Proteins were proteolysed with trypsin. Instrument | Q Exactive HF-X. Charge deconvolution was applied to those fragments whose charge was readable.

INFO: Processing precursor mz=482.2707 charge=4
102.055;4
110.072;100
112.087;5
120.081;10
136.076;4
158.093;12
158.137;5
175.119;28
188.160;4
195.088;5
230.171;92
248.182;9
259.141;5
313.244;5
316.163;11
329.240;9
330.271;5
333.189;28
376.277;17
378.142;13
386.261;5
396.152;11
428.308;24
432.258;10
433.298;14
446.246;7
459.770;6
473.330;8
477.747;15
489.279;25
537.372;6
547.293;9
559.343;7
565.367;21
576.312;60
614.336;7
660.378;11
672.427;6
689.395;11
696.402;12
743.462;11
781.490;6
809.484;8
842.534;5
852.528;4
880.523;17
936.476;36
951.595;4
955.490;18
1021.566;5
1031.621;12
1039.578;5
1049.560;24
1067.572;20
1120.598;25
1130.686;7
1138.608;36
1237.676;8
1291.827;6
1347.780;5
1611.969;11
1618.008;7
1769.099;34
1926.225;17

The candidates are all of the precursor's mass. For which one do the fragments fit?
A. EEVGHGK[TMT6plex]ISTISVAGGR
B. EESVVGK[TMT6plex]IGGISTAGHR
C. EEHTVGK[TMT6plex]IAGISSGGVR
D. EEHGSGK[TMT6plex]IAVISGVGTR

D, which is EEHGSGK[TMT6plex]IAVISGVGTR. Match counts for b and y ions: 1 for A, 1 for B, 2 for C and 11 for D.

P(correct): 0.99
Fragment annotation: imm. H at 110.072 | cleaved tag at 230.171 | y6 at 576.312 | b7-H2O at 936.476 | b9 at 1138.608 | y3 at 333.189 | y1 at 175.119 | y5 at 489.279 | b9-H2O at 1120.598 | b8-H2O at 1049.560 | b8 at 1067.572 | b7++ at 477.747 | b3-H2O at 378.142 | y1-NH3 at 158.093 | b3 at 396.152 | y3-NH3 at 316.163 | y7 at 689.395 | y4 at 432.258 | b10 at 1237.676 | int GSGK[TMT6plex] at 559.343 | y2-NH3 at 259.141 | a8 at 1039.578 | int HG at 195.088 | imm. R-NH3 at 112.087 | a1 at 102.055